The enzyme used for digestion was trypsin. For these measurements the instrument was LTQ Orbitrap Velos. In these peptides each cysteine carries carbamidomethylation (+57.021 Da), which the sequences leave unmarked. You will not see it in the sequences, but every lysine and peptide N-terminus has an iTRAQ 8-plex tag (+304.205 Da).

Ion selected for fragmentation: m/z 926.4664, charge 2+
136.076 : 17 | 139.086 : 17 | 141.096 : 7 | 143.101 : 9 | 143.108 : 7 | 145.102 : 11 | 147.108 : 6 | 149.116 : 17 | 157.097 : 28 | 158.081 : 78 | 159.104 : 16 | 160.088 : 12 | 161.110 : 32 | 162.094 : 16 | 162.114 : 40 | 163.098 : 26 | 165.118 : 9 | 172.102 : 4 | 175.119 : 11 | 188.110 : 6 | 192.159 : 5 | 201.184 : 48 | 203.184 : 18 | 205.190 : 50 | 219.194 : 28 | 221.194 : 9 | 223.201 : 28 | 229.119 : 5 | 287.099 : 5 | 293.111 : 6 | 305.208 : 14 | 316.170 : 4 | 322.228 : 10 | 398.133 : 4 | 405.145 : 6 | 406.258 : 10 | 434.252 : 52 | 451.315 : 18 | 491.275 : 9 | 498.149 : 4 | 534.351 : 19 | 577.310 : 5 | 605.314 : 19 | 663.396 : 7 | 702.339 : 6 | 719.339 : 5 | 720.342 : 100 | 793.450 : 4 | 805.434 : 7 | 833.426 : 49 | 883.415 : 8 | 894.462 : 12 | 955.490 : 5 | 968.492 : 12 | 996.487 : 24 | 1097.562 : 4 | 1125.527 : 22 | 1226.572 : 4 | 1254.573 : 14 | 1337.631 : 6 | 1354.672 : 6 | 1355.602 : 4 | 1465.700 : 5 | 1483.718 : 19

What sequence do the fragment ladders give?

Charge 2+ and m/z 926.4664 put the neutral mass of the precursor at 1850.918 Da.

We read the b series from the N-terminus, starting from a proton (1.007):
b1 434.252: +433.245 = E with the terminal +304.21
b2 491.275: +57.023 = G
b3 605.314: +114.039 = N
b4 720.342: +115.028 = D
b5 833.426: +113.084 = L/I
b6 996.487: +163.061 = Y
b7 1125.527: +129.040 = E
b8 1254.573: +129.046 = E
Gap from the last b ion to MH+ - H2O: 579.34 = maybe K(+304.21) + M(+15.99); order not shown

So far the sequence reads EGNDLYEE[gap 579.34], with masses in place of the unread parts. Leu and Ile weigh the same, so both are written L.

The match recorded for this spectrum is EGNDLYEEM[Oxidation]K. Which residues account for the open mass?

579.34 Da is M[Oxidation]K[iTRAQ8plex], whose residues add up to 579.336.
Its calculated mass is 1850.918 Da, and the precursor gives 1850.918.

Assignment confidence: 99%
Explained peaks: 136.076 -> Imm-Y, 287.099 -> int. GND, 305.208 -> intact tag, 406.258 -> a1, 434.252 -> b1, 451.315 -> y1, 491.275 -> b2, 534.351 -> y2-64, 605.314 -> b3, 663.396 -> y3-64, 720.342 -> b4, 805.434 -> a5, 833.426 -> b5, 894.462 -> p-64^2, 968.492 -> a6, 996.487 -> b6, 1125.527 -> b7, 1226.572 -> a8, 1254.573 -> b8, 1354.672 -> y9-64